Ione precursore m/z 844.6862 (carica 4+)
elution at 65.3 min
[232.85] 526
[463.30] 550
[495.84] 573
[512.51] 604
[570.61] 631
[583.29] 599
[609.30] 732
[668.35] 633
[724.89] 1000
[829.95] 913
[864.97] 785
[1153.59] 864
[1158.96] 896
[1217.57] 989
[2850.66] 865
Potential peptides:
1. RDILSSNNQHGILPLSWNIPELVNM(ox)GQWK [uncertain, 60%]
Precursor neutral mass: 3374.716 Da
Fragment annotation:
[232.85] 526 "unassigned"
[463.30] 550 "unassigned"
[495.84] 573 "unassigned"
[512.51] 604 "unassigned"
[570.61] 631 "unassigned"
[583.29] 599 "b10^2"
[609.30] 732 "y10^2"
[668.35] 633 "b12^2"
[724.89] 1000 "b13^2"
[829.95] 913 "b15^2"
[864.97] 785 "b16-NH3^2"
[1153.59] 864 "y10-CH4SO"
[1158.96] 896 "unassigned"
[1217.57] 989 "y10"
[2850.66] 865 "unassigned"

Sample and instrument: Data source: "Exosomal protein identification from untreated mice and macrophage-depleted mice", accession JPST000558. The sample was prepared from Mus musculus. The sample: material: plasma-derived exosomes; treatment: untreated. Proteins were cut into peptides with trypsin. Data acquired on Q Exactive.